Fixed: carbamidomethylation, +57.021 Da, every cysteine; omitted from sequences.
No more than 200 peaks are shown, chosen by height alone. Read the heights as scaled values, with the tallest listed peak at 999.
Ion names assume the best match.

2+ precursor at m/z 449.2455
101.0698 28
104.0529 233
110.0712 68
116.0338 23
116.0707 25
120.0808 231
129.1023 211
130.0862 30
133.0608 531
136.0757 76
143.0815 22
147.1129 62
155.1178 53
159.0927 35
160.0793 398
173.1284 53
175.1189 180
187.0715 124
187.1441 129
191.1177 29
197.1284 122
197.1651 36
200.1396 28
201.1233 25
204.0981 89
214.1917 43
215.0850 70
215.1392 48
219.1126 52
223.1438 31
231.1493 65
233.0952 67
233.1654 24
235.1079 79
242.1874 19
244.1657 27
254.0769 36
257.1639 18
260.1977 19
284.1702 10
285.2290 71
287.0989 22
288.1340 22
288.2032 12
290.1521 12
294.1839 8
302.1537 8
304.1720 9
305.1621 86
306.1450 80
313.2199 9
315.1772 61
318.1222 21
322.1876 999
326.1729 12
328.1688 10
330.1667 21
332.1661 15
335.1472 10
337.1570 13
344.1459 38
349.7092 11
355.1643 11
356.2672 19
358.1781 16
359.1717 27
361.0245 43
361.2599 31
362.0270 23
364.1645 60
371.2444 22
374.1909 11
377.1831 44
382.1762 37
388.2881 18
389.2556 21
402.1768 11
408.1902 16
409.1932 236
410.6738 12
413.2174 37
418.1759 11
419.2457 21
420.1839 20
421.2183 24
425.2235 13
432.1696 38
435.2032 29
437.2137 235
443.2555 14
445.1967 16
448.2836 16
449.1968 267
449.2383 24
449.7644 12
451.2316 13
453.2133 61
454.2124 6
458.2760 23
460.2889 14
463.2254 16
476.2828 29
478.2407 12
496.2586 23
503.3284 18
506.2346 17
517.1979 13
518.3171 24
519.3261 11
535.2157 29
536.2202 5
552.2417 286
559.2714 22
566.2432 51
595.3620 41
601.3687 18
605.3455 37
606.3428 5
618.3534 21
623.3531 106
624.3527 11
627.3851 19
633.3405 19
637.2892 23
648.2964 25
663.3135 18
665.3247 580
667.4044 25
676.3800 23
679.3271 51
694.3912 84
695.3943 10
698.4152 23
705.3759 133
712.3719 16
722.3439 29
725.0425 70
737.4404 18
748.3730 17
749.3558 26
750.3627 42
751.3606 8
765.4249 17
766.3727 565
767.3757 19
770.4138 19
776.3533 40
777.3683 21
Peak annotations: 133.0608 y1 +N, 204.0981 y2 +A, 242.1874 b2 +KI, 389.2556 b3 +F, 476.2828 b4 +S, 623.3531 b5 +F, 694.3912 b6 +A, 765.4249 b7 +A, 116.0338 y1-NH3, 187.0715 y2-NH3, 371.2444 b3-H2O, 458.2760 b4-H2O, 605.3455 b5-H2O, 676.3800 b6-H2O, 214.1917 a2, 361.2599 a3, 595.3620 a5, 120.0808 F immonium, 624.3527 b5 iso1, 695.3943 b6 iso1
Possible sequences:
#1 KIFSFAAN (0.99)
Mods: none
Formula: C43H64N10O11
Mass error: +0.9 ppm
Share of listed intensity explained: 16%
Bonds covered: 6 of 7
Peptide ends: one end was not made by the enzyme
Order not fixed by the main ion series: K1-I2

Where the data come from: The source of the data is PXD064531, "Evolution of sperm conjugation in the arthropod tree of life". Recorded for this sample: organism: Cuerna striata; material: spermatostyles (pooled from several males); extract: SDS-PAGE gel slice, in-gel tryptic digest; fraction: gel slice 3. The proteins underwent trypsin digestion. The instrument in this experiment was Orbitrap Fusion Lumos.